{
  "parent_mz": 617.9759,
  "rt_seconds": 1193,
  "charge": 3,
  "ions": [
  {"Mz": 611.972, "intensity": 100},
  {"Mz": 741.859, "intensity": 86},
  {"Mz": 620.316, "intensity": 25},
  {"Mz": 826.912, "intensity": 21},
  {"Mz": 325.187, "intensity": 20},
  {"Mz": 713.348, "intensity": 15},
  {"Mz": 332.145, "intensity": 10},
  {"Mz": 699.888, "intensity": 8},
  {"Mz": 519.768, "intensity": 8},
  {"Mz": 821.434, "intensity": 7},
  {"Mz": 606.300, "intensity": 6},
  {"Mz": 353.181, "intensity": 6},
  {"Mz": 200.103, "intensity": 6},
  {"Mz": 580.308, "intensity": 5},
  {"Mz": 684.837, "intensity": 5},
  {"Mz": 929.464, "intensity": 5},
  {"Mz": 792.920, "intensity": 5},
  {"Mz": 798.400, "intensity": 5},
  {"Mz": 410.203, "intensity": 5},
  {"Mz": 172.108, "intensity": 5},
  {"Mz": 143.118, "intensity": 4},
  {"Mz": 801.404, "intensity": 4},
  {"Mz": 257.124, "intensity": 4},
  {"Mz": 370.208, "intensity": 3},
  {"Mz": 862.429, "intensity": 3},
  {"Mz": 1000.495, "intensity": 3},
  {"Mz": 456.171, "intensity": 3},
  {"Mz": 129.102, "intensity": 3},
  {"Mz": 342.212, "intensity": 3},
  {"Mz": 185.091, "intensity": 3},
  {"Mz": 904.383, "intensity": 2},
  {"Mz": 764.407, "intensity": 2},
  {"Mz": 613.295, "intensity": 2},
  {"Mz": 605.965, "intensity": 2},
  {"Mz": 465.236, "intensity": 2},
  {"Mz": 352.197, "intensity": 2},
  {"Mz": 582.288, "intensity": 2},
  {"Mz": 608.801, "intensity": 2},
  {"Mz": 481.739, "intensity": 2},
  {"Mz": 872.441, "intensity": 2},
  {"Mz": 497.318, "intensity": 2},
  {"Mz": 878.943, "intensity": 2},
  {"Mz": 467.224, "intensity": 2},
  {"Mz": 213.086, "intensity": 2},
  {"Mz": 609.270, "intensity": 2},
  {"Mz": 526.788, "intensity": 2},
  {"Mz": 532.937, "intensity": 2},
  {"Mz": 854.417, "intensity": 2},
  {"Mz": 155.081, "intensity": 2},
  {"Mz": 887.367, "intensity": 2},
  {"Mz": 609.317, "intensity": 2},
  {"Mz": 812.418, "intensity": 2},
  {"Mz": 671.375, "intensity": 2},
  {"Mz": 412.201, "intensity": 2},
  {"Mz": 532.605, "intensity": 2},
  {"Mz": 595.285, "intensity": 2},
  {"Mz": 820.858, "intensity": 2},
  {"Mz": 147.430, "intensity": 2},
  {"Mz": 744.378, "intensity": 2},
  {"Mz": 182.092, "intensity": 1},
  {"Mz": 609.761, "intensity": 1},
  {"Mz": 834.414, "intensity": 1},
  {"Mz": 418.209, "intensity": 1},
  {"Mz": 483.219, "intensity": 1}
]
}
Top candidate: QAGIGGEPAAAGAGC(cam)SPRPK (confidence 99%)
Mods: carbamidomethylation on C15; Calculated mass: 1850.9057 Da; Precursor mass error: +0.1 ppm; Matched intensity: 74%; Neutral mass: 1850.906 Da
Marked peaks: 497.318: y4, 744.378: y6, 801.404: y7, 872.441: y8, 929.464: y9, 465.236: y9^2, 1000.495: y10, 620.316: y13^2, 684.837: y14^2, 713.348: y15^2, 741.859: y16^2, 798.400: y17^2, 532.605: y17^3, 826.912: y18^2, 862.429: y19^2, 200.103: b2, 257.124: b3, 370.208: b4, 613.295: b7, 129.102: y1-H2O, 182.092: b2-H2O, 352.197: b4-H2O, 353.181: b4-NH3, 410.203: b5-NH3, 467.224: b6-NH3, 595.285: b7-H2O, 834.414: b10-H2O, 172.108: a2, 342.212: a4, 611.972: prec-H2O^3, 185.091: internal SP, 532.937: y17^3 13C

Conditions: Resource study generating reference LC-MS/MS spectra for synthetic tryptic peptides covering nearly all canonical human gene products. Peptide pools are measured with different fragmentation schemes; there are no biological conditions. Recorded for this sample: run type: standard. Fragmentation was carried out by HCD. The sample consists of synthetic peptides.